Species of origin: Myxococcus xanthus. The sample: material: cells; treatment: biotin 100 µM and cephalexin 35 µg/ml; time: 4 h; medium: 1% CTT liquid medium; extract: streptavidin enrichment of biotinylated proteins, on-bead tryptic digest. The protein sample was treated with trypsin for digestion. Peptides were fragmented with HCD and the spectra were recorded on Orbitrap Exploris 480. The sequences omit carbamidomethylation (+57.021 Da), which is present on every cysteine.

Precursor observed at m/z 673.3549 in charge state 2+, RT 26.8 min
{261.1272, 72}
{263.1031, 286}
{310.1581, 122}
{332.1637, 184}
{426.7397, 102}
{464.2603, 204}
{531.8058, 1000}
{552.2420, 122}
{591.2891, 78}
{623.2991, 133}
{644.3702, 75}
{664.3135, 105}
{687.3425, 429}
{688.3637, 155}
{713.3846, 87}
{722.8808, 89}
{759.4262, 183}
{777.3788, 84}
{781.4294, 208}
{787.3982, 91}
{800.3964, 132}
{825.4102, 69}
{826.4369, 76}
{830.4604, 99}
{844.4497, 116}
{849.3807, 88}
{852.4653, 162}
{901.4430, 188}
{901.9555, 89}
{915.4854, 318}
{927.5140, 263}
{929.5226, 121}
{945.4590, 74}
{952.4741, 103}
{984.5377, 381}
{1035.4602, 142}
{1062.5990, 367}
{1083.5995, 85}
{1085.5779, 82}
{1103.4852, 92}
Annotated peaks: 263.1031 is b2, 464.2603 is y9²⁺, 759.4262 is y7, 830.4604 is y8, 927.5140 is y9, 984.5377 is y10, 1083.5995 is y11
Rank 1: FDVGPAAVEDVVK (probable, 90%)
Molecular formula: C61H96N14O20
Matched intensity: 22%
Cleavages seen: 5 of 12
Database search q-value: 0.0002
From protein: Alpha-2-macroglobulin (MXAN_0585, Q1DES0)
Organism: Myxococcus xanthus
Precursor neutral mass: 1344.695 Da
Residues the ladder does not order: F1-D2, A7-K13